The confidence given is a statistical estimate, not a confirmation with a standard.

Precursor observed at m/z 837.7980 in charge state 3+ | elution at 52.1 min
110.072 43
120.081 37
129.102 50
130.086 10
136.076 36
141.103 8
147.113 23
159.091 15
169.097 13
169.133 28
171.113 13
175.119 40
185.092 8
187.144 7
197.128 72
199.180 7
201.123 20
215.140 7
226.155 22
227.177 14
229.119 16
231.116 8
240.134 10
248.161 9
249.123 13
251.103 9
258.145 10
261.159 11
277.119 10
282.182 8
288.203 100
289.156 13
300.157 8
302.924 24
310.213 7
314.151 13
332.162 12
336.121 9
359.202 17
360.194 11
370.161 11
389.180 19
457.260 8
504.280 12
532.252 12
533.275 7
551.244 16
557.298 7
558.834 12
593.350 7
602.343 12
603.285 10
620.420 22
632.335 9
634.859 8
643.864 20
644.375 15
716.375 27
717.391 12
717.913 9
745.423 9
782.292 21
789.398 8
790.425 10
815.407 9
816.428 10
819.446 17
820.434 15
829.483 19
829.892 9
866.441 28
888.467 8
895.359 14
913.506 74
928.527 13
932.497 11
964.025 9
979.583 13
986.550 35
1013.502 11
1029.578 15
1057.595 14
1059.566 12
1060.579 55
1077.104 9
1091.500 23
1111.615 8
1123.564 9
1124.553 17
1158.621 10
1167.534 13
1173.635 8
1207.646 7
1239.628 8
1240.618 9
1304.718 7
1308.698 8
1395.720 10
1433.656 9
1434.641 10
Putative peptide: (+26)-IGYPKPALLHSTFFPALQGAQTK, 80%; another sequence or form, 20%
Neutral mass: 2510.372 Da
Annotation: 110.072 Imm-H, 120.081 Imm-F, 129.102 y1-H2O, 130.086 y1-NH3, 136.076 Imm-Y, 147.113 y1, 169.133 a2, 197.128 b2, 248.161 y2, 282.182 internal PAL, 360.194 b3, 457.260 y9²⁺, 504.280 y5, 558.834 b10²⁺, 593.350 b11-H2O²⁺, 602.343 b11²⁺, 632.335 y6, 643.864 b12-H2O²⁺, 717.391 b13-H2O²⁺, 745.423 y7, 913.506 y9, 964.025 y18²⁺, 979.583 b9, 1059.566 b20-H2O²⁺, 1060.579 y10, 1207.646 y11, 1304.718 b12, 1308.698 y12, 1395.720 y13

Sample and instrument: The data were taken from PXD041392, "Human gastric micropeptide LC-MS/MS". The specimen is from Homo sapiens. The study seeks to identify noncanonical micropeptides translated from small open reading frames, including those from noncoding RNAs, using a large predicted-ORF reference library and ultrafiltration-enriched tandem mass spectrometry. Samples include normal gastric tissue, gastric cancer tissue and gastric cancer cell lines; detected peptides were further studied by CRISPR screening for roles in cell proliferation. Tissue or cells lysed in urea/thiourea/CHAPS buffer, sequential ultrafiltration (30, 10, 3 kDa); 3–10 kDa and <3 kDa fractions trypsin digested; nano C18 LC, data-dependent MS/MS on Orbitrap, Mascot search against ORF library. Experimental condition: extract: 3-10 kDa ultrafiltration fraction. The enzyme used for digestion was trypsin. Note that the data were acquired on Orbitrap Fusion Lumos with HCD fragmentation.